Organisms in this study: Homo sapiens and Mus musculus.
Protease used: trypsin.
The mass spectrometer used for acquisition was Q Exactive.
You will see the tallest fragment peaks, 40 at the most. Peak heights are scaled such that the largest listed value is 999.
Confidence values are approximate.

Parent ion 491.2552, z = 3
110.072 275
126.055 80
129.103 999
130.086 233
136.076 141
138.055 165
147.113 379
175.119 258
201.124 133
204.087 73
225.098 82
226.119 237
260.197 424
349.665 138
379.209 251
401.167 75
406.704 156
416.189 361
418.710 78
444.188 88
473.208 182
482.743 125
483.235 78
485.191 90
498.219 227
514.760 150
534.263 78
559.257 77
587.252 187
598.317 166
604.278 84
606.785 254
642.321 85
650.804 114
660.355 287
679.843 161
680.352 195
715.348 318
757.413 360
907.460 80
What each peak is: y1 at 147.11 | y2 at 260.20 | y6 at 660.36 | y7 at 757.41 | y7++ at 379.21 | b4 at 416.19 | b5 at 473.21 | b6 at 587.25 | b7 at 715.35 | b8++ at 406.70 | b12++ at 606.79 | y1-H2O at 129.10 | y1-NH3 at 130.09 | b7-NH3++ at 349.67 | a6 at 559.26 | internal PSTD at 401.17 | internal PPSTD at 498.22
Putative IDs:
  RSGN(deam)GNKPPSTDLK | 0.95
Mods: deamidation on N4; Theoretical neutral mass: 1470.7427 Da; Error: +0.7 ppm; Explained intensity: 62%; Species: Homo sapiens; Measured neutral mass: 1470.744 Da; Residues the ladder does not order: R1-N4, P9-D12